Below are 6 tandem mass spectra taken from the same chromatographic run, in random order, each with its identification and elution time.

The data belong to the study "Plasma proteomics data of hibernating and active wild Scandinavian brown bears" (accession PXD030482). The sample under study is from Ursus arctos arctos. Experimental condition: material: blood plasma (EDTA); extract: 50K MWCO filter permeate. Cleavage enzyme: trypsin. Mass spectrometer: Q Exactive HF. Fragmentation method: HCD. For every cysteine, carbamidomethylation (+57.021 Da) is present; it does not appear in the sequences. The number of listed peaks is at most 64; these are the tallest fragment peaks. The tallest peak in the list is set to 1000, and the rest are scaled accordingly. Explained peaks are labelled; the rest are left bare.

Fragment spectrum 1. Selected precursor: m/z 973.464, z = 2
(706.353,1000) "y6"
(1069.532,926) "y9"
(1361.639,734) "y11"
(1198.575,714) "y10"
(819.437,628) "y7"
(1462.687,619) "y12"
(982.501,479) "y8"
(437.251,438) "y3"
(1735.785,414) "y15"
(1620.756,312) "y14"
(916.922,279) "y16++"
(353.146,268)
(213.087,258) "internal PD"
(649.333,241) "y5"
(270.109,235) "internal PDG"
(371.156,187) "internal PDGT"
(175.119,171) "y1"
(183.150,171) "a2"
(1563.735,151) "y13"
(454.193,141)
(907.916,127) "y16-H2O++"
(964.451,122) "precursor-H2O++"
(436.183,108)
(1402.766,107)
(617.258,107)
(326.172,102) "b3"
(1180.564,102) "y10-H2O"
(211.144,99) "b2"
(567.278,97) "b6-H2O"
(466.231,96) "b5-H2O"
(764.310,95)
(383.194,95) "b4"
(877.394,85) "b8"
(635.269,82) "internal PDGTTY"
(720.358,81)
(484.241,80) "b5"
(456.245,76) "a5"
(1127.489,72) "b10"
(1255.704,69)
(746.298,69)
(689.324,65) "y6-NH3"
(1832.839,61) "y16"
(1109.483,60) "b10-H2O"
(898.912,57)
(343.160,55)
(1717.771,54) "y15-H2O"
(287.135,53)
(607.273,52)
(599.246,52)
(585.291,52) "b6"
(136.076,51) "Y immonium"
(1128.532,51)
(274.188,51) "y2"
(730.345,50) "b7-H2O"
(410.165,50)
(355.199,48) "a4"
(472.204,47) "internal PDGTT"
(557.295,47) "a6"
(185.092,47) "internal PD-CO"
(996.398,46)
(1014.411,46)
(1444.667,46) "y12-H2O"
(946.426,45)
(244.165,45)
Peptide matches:
#1 LPDGTTYESYLGPDYVR	0.99
RT: 31.5 min

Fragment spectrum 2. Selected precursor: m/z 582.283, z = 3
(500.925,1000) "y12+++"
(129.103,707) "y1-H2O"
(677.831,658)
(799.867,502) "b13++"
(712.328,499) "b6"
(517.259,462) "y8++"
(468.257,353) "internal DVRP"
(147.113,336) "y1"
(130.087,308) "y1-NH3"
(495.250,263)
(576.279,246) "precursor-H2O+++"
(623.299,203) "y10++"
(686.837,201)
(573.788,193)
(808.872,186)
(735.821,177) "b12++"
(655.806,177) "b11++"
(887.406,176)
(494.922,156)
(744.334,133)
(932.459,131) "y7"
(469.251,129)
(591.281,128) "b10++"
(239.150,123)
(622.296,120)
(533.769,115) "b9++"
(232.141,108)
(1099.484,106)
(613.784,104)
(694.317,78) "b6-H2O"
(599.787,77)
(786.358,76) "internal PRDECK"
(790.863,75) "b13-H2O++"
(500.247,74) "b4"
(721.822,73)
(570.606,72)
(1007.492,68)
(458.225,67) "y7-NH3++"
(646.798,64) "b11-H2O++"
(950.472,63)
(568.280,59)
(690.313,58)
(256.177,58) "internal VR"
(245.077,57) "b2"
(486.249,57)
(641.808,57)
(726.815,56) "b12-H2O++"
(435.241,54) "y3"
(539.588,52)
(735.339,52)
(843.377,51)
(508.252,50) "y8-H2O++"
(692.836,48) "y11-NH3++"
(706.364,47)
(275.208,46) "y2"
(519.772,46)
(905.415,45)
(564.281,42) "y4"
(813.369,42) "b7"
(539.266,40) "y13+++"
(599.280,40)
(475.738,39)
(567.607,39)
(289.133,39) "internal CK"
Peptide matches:
#1 EDVRPDTPRDECKK	0.99
RT: 16.2 min

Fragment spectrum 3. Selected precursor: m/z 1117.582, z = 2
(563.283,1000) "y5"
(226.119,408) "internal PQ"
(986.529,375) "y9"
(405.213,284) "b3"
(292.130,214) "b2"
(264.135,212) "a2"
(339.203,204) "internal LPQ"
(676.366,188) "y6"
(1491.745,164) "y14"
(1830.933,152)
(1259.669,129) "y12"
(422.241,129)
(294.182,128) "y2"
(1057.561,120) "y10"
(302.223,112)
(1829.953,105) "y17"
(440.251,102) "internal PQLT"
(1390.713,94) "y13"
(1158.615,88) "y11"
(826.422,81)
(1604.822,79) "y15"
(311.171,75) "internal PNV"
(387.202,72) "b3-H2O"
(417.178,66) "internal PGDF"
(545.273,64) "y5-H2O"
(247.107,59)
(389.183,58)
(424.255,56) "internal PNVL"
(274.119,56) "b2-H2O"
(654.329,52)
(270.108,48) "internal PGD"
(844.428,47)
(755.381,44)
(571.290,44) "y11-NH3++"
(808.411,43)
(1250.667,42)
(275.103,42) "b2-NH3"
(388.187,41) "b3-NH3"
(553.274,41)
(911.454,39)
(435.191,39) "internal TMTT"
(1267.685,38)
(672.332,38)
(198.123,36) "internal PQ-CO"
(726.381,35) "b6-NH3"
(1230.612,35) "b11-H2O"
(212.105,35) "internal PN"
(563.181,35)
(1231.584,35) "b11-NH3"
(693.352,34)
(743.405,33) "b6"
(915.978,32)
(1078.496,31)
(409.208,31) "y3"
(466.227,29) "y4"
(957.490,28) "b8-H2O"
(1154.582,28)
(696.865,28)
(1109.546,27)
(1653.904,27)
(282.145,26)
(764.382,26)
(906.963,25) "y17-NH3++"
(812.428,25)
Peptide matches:
#1 QYLPQLTMTTAPNVLPGDFK	0.99
RT: 37.3 min

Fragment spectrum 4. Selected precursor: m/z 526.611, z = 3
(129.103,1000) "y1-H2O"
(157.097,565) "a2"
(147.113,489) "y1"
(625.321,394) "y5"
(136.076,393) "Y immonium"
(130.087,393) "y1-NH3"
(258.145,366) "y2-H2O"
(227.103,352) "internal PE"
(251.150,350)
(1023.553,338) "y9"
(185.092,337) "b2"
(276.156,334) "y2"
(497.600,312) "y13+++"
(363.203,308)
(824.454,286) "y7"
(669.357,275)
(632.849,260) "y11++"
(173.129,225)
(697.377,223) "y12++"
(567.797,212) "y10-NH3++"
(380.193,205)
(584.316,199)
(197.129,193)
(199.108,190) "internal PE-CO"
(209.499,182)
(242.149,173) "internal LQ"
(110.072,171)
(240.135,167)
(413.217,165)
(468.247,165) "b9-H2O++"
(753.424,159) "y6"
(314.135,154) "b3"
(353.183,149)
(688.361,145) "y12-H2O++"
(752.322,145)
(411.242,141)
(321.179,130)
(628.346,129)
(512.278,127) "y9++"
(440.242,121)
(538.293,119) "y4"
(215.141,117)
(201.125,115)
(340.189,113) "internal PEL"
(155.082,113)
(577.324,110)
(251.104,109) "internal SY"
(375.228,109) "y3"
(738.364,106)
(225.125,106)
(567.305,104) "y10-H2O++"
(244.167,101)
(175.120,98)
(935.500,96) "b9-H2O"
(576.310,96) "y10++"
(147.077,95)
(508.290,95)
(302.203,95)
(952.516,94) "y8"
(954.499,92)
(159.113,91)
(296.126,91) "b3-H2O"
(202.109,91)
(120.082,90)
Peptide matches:
#1 SPELQAQAKSYVEK	0.99
RT: 19.4 min

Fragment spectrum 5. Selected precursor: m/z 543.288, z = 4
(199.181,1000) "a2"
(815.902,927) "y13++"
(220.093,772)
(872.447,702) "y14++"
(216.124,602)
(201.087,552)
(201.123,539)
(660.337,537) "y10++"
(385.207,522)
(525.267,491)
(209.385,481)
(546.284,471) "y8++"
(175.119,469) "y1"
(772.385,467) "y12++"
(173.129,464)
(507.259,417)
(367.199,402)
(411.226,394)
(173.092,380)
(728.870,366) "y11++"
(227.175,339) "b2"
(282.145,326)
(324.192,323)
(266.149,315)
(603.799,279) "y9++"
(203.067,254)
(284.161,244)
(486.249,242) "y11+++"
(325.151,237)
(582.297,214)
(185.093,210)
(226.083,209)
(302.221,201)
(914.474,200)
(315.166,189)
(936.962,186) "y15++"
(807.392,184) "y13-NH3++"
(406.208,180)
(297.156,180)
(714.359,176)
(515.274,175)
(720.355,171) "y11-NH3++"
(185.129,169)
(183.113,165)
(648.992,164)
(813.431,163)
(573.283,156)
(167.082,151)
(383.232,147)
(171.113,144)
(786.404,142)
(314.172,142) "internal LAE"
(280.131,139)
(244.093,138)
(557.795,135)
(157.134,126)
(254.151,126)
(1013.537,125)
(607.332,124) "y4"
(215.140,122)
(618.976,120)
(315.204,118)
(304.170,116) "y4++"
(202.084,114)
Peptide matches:
#1 LLAELSSHLDQQVEEFRR	0.99
RT: 32.7 min

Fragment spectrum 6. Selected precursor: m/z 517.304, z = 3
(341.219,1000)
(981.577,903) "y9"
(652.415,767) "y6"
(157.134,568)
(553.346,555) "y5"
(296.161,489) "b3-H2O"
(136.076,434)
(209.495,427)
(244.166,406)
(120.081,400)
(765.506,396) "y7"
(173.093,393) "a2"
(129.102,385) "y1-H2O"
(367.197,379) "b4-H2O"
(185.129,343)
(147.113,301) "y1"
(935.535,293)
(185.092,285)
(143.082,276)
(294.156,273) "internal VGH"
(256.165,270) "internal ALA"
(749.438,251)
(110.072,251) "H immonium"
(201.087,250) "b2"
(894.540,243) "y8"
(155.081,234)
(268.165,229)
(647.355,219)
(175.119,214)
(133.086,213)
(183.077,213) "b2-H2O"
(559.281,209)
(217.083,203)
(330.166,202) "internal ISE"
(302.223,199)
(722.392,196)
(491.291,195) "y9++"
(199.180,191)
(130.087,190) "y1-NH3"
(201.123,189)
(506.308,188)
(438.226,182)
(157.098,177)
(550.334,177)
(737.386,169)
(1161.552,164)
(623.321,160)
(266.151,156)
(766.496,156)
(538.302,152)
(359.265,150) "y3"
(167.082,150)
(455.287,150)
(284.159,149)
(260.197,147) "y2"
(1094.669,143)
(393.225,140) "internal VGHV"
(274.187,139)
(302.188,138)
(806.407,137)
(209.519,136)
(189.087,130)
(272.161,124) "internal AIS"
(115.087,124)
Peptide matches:
#1 EALAAISEIVGHVIK	0.99
RT: 38.6 min